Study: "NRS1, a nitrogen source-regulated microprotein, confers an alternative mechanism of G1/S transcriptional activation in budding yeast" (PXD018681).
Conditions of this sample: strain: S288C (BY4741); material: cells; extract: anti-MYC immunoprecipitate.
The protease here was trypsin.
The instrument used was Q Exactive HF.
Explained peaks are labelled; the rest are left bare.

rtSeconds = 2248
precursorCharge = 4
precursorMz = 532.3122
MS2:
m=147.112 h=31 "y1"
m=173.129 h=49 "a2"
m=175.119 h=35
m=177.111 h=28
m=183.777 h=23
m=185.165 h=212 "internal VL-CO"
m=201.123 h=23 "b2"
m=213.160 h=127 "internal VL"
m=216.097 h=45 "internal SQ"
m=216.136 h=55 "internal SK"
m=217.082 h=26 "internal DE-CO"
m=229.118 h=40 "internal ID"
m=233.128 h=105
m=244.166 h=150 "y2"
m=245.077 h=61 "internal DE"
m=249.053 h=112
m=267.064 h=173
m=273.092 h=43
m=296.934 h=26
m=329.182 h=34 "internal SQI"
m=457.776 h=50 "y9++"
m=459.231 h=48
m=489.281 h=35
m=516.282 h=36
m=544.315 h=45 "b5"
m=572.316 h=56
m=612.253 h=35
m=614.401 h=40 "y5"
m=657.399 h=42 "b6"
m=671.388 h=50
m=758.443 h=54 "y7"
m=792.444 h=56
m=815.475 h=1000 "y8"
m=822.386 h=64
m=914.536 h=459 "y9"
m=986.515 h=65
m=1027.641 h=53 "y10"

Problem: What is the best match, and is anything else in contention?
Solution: ISKSQIDEVVLVGGSTRIPK
Match probability: 99%

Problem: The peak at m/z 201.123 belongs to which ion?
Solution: At m/z 201.123: b2, corresponding to the first 2 residues (IS), charge 1+.

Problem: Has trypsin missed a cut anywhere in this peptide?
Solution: The count is 2, after K3 and R17.

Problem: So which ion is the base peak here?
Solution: The ion y8 gives the peak at m/z 815.475; it corresponds to the last 8 residues (GGSTRIPK), charge 1+.